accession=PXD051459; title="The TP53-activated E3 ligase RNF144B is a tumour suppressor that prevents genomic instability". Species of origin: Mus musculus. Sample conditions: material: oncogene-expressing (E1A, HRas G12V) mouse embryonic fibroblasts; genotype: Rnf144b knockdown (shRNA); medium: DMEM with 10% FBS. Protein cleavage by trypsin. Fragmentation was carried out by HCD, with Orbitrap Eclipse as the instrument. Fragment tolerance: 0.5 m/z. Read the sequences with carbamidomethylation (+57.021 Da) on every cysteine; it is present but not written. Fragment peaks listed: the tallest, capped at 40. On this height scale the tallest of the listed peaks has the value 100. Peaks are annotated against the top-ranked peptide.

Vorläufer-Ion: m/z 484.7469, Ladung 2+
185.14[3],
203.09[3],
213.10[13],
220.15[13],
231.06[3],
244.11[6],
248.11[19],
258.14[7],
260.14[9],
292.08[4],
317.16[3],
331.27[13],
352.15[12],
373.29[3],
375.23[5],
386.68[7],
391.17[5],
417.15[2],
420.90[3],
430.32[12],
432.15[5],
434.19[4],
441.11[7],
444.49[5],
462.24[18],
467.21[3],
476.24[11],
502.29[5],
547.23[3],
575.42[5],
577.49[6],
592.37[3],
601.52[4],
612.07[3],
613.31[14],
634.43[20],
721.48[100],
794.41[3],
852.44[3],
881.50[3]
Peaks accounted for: y2 +IK (260.14), y3 +A (331.27), y4 +V (430.32), y5 +F (577.49), y6 +G (634.43), y7 +S (721.48), y8 +C (881.50), b2 +SC (248.11), y7-18^2+ (352.15), b3-18 (317.16), a2 (220.15), a8 (794.41)
Putative peptide: SCSGFVAIK, probability 99%
PTMs: only the fixed ones
Theoretical neutral mass: 967.4797 Da
Mass error: -0.5 ppm
Matched intensity: 57%
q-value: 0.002
Taxon: Mus musculus
Measured neutral mass: 967.479 Da